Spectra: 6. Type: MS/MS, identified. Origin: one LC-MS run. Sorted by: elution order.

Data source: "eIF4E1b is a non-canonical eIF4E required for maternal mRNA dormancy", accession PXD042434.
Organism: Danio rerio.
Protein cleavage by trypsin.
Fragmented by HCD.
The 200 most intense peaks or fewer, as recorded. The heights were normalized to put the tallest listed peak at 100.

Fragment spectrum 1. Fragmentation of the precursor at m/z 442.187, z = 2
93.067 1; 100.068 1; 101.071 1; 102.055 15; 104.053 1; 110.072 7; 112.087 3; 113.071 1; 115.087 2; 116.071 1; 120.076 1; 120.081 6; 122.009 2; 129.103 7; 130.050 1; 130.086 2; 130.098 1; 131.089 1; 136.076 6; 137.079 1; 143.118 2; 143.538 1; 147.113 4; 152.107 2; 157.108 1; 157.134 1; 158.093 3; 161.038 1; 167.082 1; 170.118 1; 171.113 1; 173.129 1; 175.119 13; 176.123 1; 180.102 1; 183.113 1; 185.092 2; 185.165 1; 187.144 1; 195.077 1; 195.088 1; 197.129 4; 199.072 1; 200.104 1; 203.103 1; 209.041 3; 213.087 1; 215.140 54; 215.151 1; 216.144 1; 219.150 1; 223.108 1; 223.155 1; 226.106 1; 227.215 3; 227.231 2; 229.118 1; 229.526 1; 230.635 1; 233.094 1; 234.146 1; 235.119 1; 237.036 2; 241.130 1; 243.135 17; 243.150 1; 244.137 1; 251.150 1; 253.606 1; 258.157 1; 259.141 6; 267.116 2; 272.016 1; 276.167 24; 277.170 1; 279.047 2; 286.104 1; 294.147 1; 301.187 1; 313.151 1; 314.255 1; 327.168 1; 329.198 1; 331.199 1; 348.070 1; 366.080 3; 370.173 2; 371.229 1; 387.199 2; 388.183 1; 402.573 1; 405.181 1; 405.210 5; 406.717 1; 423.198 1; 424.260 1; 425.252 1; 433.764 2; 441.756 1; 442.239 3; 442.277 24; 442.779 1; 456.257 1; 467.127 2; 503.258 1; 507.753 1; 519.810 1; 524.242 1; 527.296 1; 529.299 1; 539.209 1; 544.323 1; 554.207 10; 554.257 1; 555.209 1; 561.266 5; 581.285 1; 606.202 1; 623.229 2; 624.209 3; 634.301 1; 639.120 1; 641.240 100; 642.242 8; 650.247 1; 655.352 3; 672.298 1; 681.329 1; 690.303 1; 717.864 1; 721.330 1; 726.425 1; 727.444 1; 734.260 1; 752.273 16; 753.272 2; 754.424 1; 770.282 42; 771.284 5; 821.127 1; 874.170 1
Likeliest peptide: LESC[+45.9877]ETR, 90%
Source protein: Cytochrome b-c1 complex subunit 6 (uqcrh, Q3B750)
What each peak is:
m/z 175.12: y1
m/z 276.17: y2
m/z 405.21: y3
m/z 554.21: y4
m/z 641.24: y5
m/z 770.28: y6
m/z 243.14: b2
m/z 157.11: y1-H2O
m/z 158.09: y1-NH3
m/z 258.16: y2-H2O
m/z 259.14: y2-NH3
m/z 387.20: y3-H2O
m/z 388.18: y3-NH3
m/z 623.23: y5-H2O
m/z 624.21: y5-NH3
m/z 752.27: y6-H2O
m/z 215.14: a2
m/z 209.04: internal SC[+45.9877]-CO
m/z 237.04: internal SC[+45.9877]
m/z 279.05: internal C[+45.9877]E
m/z 348.07: internal ESC[+45.9877]-H2O
m/z 366.08: internal ESC[+45.9877]
m/z 467.13: internal SC[+45.9877]ET
m/z 102.06: Imm-E
m/z 112.09: Imm-R-NH3
m/z 176.12: y1 isotope
m/z 216.14: a2 isotope
m/z 244.14: b2 isotope
m/z 277.17: y2 isotope
m/z 555.21: y4 isotope
m/z 642.24: y5 isotope
m/z 753.27: y6-H2O isotope
m/z 771.28: y6 isotope

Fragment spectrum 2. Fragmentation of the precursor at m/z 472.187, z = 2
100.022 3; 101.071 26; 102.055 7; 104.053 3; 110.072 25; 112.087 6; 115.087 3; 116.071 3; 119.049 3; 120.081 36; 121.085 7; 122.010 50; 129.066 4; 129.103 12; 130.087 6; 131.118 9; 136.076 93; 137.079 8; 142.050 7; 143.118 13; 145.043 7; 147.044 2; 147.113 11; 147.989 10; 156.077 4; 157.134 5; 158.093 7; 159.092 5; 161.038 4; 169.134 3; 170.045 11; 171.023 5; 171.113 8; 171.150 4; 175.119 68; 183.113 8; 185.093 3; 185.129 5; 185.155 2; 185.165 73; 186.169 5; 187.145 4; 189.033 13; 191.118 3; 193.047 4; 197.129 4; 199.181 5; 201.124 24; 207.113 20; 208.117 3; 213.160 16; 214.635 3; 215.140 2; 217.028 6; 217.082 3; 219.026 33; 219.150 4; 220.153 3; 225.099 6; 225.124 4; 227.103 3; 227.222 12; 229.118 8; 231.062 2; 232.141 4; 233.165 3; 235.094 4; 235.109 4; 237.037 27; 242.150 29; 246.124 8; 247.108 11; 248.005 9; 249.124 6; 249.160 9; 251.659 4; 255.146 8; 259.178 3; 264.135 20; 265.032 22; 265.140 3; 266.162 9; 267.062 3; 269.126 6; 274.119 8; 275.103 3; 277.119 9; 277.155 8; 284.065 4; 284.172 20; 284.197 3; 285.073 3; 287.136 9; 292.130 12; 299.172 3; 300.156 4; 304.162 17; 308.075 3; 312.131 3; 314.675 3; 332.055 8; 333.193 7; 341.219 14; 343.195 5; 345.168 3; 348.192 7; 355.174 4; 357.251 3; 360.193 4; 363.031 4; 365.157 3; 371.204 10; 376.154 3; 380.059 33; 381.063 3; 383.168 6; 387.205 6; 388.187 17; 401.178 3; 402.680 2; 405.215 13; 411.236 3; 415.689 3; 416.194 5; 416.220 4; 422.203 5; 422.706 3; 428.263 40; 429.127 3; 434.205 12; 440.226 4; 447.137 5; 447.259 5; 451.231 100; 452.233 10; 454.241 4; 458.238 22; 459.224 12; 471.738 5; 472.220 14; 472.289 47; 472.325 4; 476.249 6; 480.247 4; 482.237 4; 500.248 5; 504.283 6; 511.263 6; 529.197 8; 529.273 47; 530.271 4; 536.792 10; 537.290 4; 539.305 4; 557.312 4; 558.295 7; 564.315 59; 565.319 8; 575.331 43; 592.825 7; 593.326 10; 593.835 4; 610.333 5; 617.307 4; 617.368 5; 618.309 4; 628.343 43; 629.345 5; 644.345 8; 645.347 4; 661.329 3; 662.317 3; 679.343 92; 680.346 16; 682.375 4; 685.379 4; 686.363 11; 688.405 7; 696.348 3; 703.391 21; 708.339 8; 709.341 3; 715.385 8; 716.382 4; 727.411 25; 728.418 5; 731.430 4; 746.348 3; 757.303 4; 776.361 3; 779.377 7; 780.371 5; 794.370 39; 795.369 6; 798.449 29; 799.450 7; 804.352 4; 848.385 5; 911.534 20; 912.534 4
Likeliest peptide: C[+45.9877]DDIFER, 90%
Source protein: Spectrin beta chain (sptbn1, A0AB13A3L2)
What each peak is:
m/z 175.12: y1
m/z 304.16: y2
m/z 451.23: y3
m/z 564.32: y4
m/z 679.34: y5
m/z 794.37: y6
m/z 265.03: b2
m/z 380.06: b3
m/z 158.09: y1-NH3
m/z 287.14: y2-NH3
m/z 434.21: y3-NH3
m/z 661.33: y5-H2O
m/z 662.32: y5-NH3
m/z 776.36: y6-H2O
m/z 122.01: a1
m/z 237.04: a2
m/z 102.06: Imm-E
m/z 112.09: Imm-R-NH3
m/z 120.08: Imm-F
m/z 121.09: Imm-F isotope
m/z 381.06: b3 isotope
m/z 452.23: y3 isotope
m/z 565.32: y4 isotope
m/z 680.35: y5 isotope
m/z 795.37: y6 isotope
Apparently also in the isolation window: VIQYLAVVASSHK/3 at m/z 472.27, with y1 147.11, b2 213.16, y2 284.17, b3 341.22, y3 371.20, y4 458.24, b4 504.28, y5 529.27, b5 617.37, y6 628.34, b6 688.41, y7 727.41, y8 798.45, y9 911.53

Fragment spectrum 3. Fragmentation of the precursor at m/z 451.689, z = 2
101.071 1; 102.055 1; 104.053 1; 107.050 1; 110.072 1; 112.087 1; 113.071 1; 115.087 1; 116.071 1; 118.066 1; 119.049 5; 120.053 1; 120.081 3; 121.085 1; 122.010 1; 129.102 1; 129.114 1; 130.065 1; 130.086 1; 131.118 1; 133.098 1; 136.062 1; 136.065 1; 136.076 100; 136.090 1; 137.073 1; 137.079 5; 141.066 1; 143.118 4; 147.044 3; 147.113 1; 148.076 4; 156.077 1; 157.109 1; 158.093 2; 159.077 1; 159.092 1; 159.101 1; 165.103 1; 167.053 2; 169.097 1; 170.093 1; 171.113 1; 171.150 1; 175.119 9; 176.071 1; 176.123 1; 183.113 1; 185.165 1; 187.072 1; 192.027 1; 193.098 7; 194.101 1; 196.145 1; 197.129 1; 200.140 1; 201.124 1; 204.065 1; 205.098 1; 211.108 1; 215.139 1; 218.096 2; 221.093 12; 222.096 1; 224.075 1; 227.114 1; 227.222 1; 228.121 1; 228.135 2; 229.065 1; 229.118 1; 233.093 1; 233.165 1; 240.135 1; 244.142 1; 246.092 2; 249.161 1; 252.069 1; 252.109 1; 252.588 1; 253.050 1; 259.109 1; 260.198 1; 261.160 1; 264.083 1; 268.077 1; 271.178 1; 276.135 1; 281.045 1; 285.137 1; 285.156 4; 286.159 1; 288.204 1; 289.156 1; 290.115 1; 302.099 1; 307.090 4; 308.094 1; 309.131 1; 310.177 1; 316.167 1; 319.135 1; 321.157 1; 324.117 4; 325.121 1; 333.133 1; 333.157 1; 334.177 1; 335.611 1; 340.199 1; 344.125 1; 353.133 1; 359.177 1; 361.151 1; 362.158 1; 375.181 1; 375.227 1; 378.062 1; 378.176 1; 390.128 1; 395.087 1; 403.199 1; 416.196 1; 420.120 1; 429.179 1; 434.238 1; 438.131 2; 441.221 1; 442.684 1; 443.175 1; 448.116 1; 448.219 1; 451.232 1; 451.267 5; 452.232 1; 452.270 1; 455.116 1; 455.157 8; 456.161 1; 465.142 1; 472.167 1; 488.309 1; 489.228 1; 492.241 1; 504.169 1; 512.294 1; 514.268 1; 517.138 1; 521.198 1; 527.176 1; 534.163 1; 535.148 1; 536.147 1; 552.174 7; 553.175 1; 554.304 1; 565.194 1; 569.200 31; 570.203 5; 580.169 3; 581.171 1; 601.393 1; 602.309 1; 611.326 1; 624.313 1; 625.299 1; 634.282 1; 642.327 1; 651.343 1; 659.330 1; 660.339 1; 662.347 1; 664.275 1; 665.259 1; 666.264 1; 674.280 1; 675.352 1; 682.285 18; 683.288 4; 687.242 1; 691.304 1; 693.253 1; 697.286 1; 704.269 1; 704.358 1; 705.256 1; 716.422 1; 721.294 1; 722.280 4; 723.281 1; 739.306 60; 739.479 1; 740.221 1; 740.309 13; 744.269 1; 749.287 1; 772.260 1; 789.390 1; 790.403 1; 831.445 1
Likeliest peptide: YGLNMC[+45.9877]R, 90%
Source protein: Small ribosomal subunit protein uS14 (rps29, Q6Q419)
What each peak is:
m/z 175.12: y1
m/z 324.12: y2
m/z 455.16: y3
m/z 569.20: y4
m/z 682.29: y5
m/z 739.31: y6
m/z 221.09: b2
m/z 334.18: b3
m/z 448.22: b4
m/z 157.11: y1-H2O
m/z 158.09: y1-NH3
m/z 307.09: y2-NH3
m/z 438.13: y3-NH3
m/z 552.17: y4-NH3
m/z 665.26: y5-NH3
m/z 333.13: y5-NH3 2+
m/z 722.28: y6-NH3
m/z 316.17: b3-H2O
m/z 193.10: a2
m/z 442.68: parent-H2O 2+
m/z 443.18: parent-NH3 2+
m/z 143.12: internal GL-CO
m/z 171.11: internal GL
m/z 200.14: internal LN-CO
m/z 218.10: internal NM-CO
m/z 228.14: internal LN
m/z 246.09: internal NM
m/z 253.05: internal MC[+45.9877]-CO
m/z 281.05: internal MC[+45.9877]
m/z 285.16: internal GLN
m/z 359.18: internal LNM
m/z 395.09: internal NMC[+45.9877]
m/z 416.20: internal GLNM
m/z 104.05: Imm-M
m/z 112.09: Imm-R-NH3
m/z 129.11: Imm-R
m/z 136.08: Imm-Y
m/z 137.08: Imm-Y isotope
m/z 176.12: y1 isotope
m/z 194.10: a2 isotope
m/z 222.10: b2 isotope
m/z 286.16: internal GLN isotope
m/z 308.09: y2-NH3 isotope
m/z 325.12: y2 isotope
m/z 456.16: y3 isotope
m/z 553.18: y4-NH3 isotope
m/z 570.20: y4 isotope
m/z 666.26: y5-NH3 isotope
m/z 683.29: y5 isotope
m/z 723.28: y6-NH3 isotope
m/z 740.31: y6 isotope

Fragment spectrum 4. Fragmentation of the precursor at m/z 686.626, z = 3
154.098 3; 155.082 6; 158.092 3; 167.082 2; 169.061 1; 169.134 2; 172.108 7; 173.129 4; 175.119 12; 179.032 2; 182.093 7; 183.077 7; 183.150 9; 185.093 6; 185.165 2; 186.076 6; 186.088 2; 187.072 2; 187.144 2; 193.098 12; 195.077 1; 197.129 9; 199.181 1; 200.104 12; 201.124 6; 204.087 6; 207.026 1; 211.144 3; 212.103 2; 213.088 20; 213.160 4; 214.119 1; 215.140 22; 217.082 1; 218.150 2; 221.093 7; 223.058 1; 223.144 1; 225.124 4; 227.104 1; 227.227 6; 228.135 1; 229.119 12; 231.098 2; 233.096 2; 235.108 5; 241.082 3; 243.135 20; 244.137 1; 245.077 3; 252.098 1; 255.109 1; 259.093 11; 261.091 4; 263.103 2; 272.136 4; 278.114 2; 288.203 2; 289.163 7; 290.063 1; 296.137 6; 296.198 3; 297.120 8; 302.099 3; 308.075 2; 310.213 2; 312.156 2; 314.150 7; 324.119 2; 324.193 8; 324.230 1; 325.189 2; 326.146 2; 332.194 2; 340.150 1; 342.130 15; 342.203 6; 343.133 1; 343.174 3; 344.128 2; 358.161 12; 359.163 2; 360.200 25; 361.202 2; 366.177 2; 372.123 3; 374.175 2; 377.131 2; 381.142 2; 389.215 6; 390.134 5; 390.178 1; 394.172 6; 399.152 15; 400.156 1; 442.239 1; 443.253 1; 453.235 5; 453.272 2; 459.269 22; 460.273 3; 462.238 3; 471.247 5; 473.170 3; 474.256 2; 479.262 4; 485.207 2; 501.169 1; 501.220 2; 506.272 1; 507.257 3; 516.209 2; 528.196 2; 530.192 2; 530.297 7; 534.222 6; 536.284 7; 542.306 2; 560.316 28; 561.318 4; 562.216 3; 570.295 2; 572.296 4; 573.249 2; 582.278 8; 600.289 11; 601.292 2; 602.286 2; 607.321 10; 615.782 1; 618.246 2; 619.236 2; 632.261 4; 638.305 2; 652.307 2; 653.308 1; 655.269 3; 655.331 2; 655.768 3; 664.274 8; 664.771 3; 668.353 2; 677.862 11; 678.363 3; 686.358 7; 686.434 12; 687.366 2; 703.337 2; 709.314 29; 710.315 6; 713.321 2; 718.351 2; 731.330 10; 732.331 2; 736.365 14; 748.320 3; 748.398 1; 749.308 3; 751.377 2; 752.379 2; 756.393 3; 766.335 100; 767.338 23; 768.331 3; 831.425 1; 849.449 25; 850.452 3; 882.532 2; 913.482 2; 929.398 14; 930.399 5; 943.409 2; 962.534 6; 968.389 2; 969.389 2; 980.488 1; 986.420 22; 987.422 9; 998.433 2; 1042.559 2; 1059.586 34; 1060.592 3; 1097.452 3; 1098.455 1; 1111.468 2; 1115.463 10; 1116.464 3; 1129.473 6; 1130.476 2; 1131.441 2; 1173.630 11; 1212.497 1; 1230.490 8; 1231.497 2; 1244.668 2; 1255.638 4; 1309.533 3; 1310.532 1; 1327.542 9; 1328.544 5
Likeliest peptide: ELVEEMPDEGYGC[+45.9877]TVANR, 90%
Source protein: Intracellular hyaluronan-binding protein 4 (habp4, Q5XJA5)
What each peak is:
m/z 175.12: y1
m/z 289.16: y2
m/z 360.20: y3
m/z 459.27: y4
m/z 560.32: y5
m/z 709.31: y6
m/z 766.34: y7
m/z 929.40: y8
m/z 986.42: y9
m/z 1115.46: y10
m/z 1230.49: y11
m/z 1327.54: y12
m/z 664.27: y12 2+
m/z 243.14: b2
m/z 342.20: b3
m/z 471.25: b4
m/z 600.29: b5
m/z 731.33: b6
m/z 943.41: b8
m/z 1129.47: b10
m/z 158.09: y1-NH3
m/z 272.14: y2-NH3
m/z 343.17: y3-NH3
m/z 442.24: y4-NH3
m/z 542.31: y5-H2O
m/z 748.32: y7-H2O
m/z 749.31: y7-NH3
m/z 1097.45: y10-H2O
m/z 1309.53: y12-H2O
m/z 655.27: y12-H2O 2+
m/z 225.12: b2-H2O
m/z 324.19: b3-H2O
m/z 453.24: b4-H2O
m/z 582.28: b5-H2O
m/z 713.32: b6-H2O
m/z 1111.47: b10-H2O
m/z 215.14: a2
m/z 443.25: a4
m/z 572.30: a5
m/z 703.34: a6
m/z 169.06: internal EG-H2O
m/z 173.13: internal TV-CO
m/z 179.03: internal GC[+45.9877]-CO
m/z 185.09: internal PD-CO
m/z 185.17: internal LV-CO
m/z 186.09: internal AN
m/z 187.07: internal EG
m/z 193.10: internal GY-CO
m/z 201.12: internal TV
m/z 207.03: internal GC[+45.9877]
m/z 213.09: internal PD
m/z 213.16: internal LV
m/z 217.08: internal DE-CO
m/z 221.09: internal GY
m/z 229.12: internal VE
m/z 231.10: internal EE-CO
m/z 233.10: internal EM-CO
m/z 241.08: internal EE-H2O
m/z 245.08: internal DE
m/z 259.09: internal EE
m/z 261.09: internal EM
m/z 278.11: internal GYG
m/z 290.06: internal GC[+45.9877]T-H2O
m/z 302.10: internal DEG
m/z 308.08: internal GC[+45.9877]T
m/z 324.12: internal PDE-H2O
m/z 340.15: internal VEE-H2O
m/z 342.13: internal PDE
m/z 344.13: internal MPD
m/z 358.16: internal VEE
m/z 372.12: internal EEM-H2O
m/z 390.13: internal EEM
m/z 399.15: internal PDEG
m/z 473.17: internal EMPD
m/z 562.22: internal PDEGY
m/z 619.24: internal PDEGYG
m/z 244.14: b2 isotope
m/z 343.13: internal PDE isotope
m/z 359.16: internal VEE isotope
m/z 361.20: y3 isotope
m/z 400.16: internal PDEG isotope
m/z 460.27: y4 isotope
m/z 561.32: y5 isotope
m/z 601.29: b5 isotope
m/z 655.77: y12-H2O 2+ isotope
m/z 664.77: y12 2+ isotope
m/z 710.32: y6 isotope
m/z 732.33: b6 isotope
m/z 767.34: y7 isotope
m/z 930.40: y8 isotope
m/z 987.42: y9 isotope
m/z 1098.46: y10-H2O isotope
m/z 1116.46: y10 isotope
m/z 1130.48: b10 isotope
m/z 1231.50: y11 isotope
m/z 1310.53: y12-H2O isotope
m/z 1328.54: y12 isotope

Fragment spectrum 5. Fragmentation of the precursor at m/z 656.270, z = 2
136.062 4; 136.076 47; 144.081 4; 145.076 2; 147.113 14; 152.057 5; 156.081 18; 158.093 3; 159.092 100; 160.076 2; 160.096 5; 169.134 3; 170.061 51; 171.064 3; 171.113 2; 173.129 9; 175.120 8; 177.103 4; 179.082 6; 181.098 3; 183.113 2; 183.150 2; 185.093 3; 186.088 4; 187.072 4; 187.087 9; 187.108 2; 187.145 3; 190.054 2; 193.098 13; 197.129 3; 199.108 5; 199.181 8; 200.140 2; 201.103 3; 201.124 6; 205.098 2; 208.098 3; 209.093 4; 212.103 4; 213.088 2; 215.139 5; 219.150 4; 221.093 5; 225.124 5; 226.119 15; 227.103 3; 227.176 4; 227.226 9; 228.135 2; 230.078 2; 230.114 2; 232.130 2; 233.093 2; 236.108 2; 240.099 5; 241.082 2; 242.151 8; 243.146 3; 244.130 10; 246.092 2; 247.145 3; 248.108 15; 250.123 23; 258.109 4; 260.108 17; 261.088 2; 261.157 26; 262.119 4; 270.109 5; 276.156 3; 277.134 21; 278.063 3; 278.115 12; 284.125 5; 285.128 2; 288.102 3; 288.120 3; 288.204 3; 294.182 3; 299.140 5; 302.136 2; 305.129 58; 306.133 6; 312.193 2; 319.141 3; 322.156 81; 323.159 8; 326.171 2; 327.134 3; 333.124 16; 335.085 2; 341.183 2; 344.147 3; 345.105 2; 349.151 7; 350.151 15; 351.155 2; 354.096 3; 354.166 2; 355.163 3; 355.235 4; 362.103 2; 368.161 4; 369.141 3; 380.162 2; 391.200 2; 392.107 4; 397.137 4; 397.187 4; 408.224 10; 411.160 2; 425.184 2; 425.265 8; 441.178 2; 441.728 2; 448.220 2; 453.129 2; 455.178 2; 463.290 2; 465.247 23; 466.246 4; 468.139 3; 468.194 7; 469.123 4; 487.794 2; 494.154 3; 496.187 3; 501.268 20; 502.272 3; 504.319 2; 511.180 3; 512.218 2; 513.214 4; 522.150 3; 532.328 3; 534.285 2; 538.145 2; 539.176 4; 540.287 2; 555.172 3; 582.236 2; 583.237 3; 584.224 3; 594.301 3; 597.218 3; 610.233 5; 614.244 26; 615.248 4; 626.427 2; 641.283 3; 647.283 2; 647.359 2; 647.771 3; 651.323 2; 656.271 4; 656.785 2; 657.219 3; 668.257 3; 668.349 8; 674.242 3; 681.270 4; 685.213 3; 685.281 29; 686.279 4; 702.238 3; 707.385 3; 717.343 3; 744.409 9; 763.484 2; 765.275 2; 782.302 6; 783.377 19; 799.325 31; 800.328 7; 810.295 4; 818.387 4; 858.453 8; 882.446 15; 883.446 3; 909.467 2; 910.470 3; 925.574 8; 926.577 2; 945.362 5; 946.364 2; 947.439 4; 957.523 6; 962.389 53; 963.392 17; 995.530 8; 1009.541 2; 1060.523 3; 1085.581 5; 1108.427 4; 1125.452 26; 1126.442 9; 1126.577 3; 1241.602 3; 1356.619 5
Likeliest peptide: WYYNAC[+45.9877]GFNK, 90%
Source protein: Cytochrome b-c1 complex subunit 7 (uqcrb, Q4VBV1)
What each peak is:
m/z 147.11: y1
m/z 261.16: y2
m/z 408.22: y3
m/z 465.25: y4
m/z 614.24: y5
m/z 685.28: y6
m/z 799.33: y7
m/z 962.39: y8
m/z 1125.45: y9
m/z 350.15: b2
m/z 513.21: b3
m/z 243.15: y2-H2O
m/z 244.13: y2-NH3
m/z 391.20: y3-NH3
m/z 448.22: y4-NH3
m/z 597.22: y5-NH3
m/z 668.26: y6-NH3
m/z 782.30: y7-NH3
m/z 945.36: y8-NH3
m/z 1108.43: y9-NH3
m/z 610.23: b4-NH3
m/z 681.27: b5-NH3
m/z 322.16: a2
m/z 656.27: parent 2+
m/z 158.09: internal NA-CO
m/z 177.10: internal GF-CO
m/z 186.09: internal NA
m/z 205.10: internal GF
m/z 262.12: internal FN
m/z 278.06: internal AC[+45.9877]G
m/z 278.12: internal YN
m/z 299.14: internal YY-CO
m/z 319.14: internal GFN
m/z 327.13: internal YY
m/z 335.09: internal NAC[+45.9877]
m/z 349.15: internal YNA
m/z 354.10: internal C[+45.9877]GF
m/z 392.11: internal NAC[+45.9877]G
m/z 441.18: internal YYN
m/z 468.14: internal C[+45.9877]GFN
m/z 512.22: internal YYNA
m/z 136.08: Imm-Y
m/z 159.09: Imm-W
m/z 160.10: Imm-W isotope
m/z 323.16: a2 isotope
m/z 351.16: b2 isotope
m/z 466.25: y4 isotope
m/z 615.25: y5 isotope
m/z 686.28: y6 isotope
m/z 800.33: y7 isotope
m/z 946.36: y8-NH3 isotope
m/z 963.39: y8 isotope

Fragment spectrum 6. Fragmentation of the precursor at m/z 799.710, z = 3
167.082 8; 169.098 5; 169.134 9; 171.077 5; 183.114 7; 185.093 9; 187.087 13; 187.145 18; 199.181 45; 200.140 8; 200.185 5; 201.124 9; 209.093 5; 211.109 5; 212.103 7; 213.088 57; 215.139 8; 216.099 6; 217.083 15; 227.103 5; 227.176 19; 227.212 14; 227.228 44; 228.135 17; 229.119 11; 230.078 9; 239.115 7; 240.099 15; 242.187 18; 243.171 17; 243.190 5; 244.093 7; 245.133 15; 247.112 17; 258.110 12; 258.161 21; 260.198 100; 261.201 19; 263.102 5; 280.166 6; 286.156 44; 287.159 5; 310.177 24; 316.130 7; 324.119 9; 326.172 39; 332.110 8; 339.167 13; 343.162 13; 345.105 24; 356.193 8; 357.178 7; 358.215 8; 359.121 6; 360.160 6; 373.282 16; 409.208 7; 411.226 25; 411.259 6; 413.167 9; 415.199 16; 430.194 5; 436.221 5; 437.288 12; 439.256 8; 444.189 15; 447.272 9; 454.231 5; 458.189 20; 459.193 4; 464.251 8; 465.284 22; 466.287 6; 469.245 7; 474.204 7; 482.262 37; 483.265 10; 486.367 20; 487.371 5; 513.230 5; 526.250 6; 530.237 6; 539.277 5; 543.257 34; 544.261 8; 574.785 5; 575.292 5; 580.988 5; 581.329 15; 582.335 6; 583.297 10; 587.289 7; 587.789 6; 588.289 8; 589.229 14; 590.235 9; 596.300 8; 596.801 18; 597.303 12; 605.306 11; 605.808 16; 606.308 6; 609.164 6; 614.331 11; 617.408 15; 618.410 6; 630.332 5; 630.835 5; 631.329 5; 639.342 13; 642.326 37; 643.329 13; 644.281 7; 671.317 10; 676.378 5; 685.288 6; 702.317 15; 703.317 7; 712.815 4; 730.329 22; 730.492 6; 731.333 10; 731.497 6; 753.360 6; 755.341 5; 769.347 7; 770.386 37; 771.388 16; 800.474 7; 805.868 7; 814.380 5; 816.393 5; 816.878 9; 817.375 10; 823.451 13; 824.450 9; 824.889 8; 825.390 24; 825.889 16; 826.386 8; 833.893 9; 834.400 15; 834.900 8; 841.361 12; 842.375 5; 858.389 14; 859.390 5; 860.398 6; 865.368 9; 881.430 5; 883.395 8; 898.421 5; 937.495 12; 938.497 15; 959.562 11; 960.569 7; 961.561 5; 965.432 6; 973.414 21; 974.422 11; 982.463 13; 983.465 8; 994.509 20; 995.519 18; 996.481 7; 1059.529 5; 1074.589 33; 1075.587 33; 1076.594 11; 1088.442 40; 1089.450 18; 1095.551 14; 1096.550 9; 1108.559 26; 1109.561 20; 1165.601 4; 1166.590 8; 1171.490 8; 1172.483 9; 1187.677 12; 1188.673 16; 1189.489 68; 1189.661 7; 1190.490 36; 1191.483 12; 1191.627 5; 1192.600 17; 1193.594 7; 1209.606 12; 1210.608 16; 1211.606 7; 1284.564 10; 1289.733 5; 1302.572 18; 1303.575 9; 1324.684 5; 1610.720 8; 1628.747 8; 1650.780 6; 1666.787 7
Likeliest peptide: VWEQVQPDLLTDDQC[+45.9877]VATYK, 90%
Source protein: Aminoacyl tRNA synthase complex-interacting multifunctional protein 1a (aimp1a, Q0P3U2)
What each peak is:
m/z 310.18: y2
m/z 411.23: y3
m/z 482.26: y4
m/z 581.33: y5
m/z 730.33: y6
m/z 858.39: y7
m/z 973.41: y8
m/z 1088.44: y9
m/z 1189.49: y10
m/z 1302.57: y11
m/z 814.38: y14 2+
m/z 286.16: b2
m/z 415.20: b3
m/z 543.26: b4
m/z 642.33: b5
m/z 770.39: b6
m/z 982.46: b8
m/z 1095.55: b9
m/z 464.25: y4-H2O
m/z 841.36: y7-NH3
m/z 1284.56: y11-H2O
m/z 1610.72: y14-NH3
m/z 753.36: b6-NH3
m/z 965.43: b8-NH3
m/z 1650.78: b14-NH3
m/z 258.16: a2
m/z 614.33: a5
m/z 326.17: internal PDL
m/z 332.11: internal TDD
m/z 339.17: internal EQV-H2O
m/z 356.19: internal QVQ
m/z 357.18: internal EQV
m/z 359.12: internal DDQ
m/z 439.26: internal PDLL
m/z 444.19: internal WEQ
m/z 454.23: internal QPDL
m/z 287.16: b2 isotope
m/z 483.27: y4 isotope
m/z 544.26: b4 isotope
m/z 582.34: y5 isotope
m/z 643.33: b5 isotope
m/z 731.33: y6 isotope
m/z 771.39: b6 isotope
m/z 859.39: y7 isotope
m/z 974.42: y8 isotope
m/z 983.47: b8 isotope
m/z 1089.45: y9 isotope
m/z 1096.55: b9 isotope
m/z 1190.49: y10 isotope
m/z 1303.58: y11 isotope